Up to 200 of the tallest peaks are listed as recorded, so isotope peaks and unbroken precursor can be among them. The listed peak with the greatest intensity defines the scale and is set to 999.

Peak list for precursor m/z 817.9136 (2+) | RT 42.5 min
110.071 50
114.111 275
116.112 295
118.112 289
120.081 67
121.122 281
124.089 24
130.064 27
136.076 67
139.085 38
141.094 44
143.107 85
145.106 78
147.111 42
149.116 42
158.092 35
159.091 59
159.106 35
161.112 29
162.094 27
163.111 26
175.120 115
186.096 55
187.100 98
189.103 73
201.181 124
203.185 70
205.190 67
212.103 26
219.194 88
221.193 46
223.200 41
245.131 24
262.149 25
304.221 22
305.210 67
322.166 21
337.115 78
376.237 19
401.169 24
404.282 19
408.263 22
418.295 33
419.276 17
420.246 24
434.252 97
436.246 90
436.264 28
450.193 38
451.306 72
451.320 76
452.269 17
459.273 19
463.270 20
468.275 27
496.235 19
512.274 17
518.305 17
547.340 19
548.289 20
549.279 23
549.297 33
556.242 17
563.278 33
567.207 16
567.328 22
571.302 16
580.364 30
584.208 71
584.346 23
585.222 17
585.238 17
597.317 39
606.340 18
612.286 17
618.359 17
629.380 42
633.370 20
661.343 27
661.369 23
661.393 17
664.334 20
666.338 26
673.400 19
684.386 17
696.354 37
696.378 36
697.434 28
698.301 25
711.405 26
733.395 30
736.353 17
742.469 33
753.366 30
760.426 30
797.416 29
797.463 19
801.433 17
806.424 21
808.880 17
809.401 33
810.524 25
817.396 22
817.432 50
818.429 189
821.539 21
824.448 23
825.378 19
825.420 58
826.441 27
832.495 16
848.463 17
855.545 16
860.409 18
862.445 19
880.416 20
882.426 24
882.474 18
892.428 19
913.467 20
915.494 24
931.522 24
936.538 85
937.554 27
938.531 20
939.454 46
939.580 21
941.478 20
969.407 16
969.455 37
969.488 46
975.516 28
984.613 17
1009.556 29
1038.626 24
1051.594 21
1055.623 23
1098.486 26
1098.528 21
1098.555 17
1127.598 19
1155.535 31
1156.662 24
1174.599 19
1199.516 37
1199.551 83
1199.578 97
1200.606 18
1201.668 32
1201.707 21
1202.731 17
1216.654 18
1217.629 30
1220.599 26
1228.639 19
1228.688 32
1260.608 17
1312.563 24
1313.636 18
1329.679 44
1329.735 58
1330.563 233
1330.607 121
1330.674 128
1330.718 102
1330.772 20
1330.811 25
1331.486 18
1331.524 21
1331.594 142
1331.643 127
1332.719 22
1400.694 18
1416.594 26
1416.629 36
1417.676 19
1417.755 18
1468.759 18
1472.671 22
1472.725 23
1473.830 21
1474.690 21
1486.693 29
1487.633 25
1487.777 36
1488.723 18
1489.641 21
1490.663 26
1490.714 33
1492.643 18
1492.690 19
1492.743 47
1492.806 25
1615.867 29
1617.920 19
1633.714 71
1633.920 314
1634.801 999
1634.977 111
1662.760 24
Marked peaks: 175.120: y1+ | 262.149: y2+ | 549.297: y5+ | 696.378: y6+ | 969.488: y8+ | 1098.528: y9+ | 1199.578: y10+ | 436.246: b1+ | 666.338: b3+ | 753.366: b4+ | 939.454: b5+ | 1260.608: b8+ | 158.092: y1-NH3+ | 1155.535: b7-H2O+ | 408.263: a1+ | 809.401: prec-NH3++ | 159.091: immonium W | 305.210: intact tag | 114.111: tag reporter | 116.112: tag reporter | 118.112: tag reporter | 121.122: tag reporter
Top hit: [iTRAQ8plex]-MTESWFSSLSR
Confidence: 90%
Alternative assignments: nothing close
Modifications: an iTRAQ 8-plex tag on the N-terminus; Elemental formula: C65[13C]7H111N18[15N]O22S; Backbone bonds with an ion: 9 of 10; Protein's organism: Felis catus; Residues the ladder does not order: none

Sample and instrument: The analysed material came from Felis catus. The sample: time: 7 days post-infection. Digestion: trypsin. Note that the instrument was TripleTOF 5600.